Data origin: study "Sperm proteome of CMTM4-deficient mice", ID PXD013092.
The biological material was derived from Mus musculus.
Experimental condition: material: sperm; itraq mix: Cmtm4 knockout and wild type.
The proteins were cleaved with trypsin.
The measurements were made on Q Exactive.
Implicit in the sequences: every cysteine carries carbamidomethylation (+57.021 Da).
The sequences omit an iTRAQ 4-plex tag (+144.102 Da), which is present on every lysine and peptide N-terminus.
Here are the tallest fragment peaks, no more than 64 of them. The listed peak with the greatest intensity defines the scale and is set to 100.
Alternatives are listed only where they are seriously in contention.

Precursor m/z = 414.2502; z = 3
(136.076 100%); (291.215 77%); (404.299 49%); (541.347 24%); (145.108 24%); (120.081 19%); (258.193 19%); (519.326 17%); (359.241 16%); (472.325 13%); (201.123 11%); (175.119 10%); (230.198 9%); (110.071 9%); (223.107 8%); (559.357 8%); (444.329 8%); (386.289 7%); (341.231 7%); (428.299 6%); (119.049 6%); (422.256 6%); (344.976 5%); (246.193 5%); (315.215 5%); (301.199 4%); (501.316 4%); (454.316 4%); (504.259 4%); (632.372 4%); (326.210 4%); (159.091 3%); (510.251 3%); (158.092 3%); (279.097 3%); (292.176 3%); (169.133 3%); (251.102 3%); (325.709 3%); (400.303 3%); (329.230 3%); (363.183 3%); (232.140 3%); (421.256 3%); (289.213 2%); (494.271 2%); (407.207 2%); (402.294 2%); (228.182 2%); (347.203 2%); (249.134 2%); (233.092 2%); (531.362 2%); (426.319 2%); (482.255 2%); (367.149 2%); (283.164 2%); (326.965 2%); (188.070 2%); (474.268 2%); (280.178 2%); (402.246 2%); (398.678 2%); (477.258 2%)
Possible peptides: {"LTLSYDLK": "confident, 99%"}
Modified residues: only the fixed ones
Molecular formula: C52[13C]6H97N11[15N]2O16
Bonds covered: 7 of 7
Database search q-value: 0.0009
Protein: Nuclear pore membrane glycoprotein 210-like (Nup210l, Q9D2F7)
Residues: 1556-1563
Taxon: Mus musculus
Measured neutral mass: 1239.729 Da
Matched peaks:
ion	m/z
y1 +K	291.215
y2 +L	404.299
y3 +D	519.326
b1 +L	258.193
b2 +T	359.241
b3 +L	472.325
b4 +S	559.357
y2-H2O	386.289
y3-H2O	501.316
b2-H2O	341.231
b3-H2O	454.316
b4-H2O	541.347
a1	230.198
a3	444.329
a4	531.362
internal LS	201.123
internal SY-CO	223.107
internal SY-H2O	233.092
internal SY	251.102
internal YD	279.097
Y immonium	136.076
intact tag	145.108